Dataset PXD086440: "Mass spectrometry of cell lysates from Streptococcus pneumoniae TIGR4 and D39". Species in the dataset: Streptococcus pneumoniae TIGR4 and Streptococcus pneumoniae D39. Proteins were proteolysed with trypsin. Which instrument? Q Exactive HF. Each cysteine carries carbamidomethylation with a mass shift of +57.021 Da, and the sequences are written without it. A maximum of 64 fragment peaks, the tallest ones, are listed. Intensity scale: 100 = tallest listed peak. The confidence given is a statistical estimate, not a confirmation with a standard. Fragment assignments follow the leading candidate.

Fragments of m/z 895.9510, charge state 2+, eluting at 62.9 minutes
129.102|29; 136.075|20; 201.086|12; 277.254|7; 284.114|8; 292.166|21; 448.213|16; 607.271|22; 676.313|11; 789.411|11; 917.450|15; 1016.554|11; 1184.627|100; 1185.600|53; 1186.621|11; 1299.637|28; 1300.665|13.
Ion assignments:
- 136.075: immonium Y
- 201.086: b2+
- 292.166: int. YK
- 448.213: y4+
- 607.271: b5+
- 676.313: y6+
- 789.411: y7+
- 917.450: y8+
- 1016.554: y9+
- 1184.627: y11+
- 1299.637: y12+
ID: AEYKDPAVQIIDESGR (prob. 0.99)
Mods: none
Chemical formula: C77H123N21O28
Calculated monoisotopic mass: 1789.8846 Da
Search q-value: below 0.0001
Source protein: Maltodextrin phosphorylase (malP, P29849)
Residues: 347-362
Precursor neutral mass: 1789.887 Da